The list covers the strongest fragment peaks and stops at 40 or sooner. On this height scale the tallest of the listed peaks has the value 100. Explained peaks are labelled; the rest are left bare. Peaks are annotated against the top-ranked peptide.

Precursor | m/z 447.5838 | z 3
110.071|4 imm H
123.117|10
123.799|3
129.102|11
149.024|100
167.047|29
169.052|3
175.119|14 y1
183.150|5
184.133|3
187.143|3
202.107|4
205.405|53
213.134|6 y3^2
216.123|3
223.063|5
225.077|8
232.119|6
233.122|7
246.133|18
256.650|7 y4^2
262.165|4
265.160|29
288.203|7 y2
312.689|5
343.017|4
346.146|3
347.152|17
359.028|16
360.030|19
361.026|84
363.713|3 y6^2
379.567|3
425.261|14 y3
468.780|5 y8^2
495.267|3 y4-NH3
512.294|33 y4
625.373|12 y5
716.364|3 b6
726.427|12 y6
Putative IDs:
* M(+15.99)EKPLTLSHIR | near certain, 99%
Modified residues: oxidation on M1
Error: +1.0 ppm
Explained intensity: 21%
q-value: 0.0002
Measured neutral mass: 1339.730 Da
Order not shown by the fragments: M1-K3, P4-L5

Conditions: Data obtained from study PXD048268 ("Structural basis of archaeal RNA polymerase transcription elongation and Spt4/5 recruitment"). Sample source (organism): Pyrococcus furiosus. Conditions of this sample: strain: HisOnly; material: His-tag affinity eluate from cell lysate; genotype: plasmid expressing 6xHis-tag only; treatment: pulldown bait: His-tag only (control); time: 12 hours growth; medium: half-strength SME with yeast extract, peptone, pyruvate; setting: 95 °C, anaerobic. Digestion was done with trypsin. The instrument was Q Exactive HF.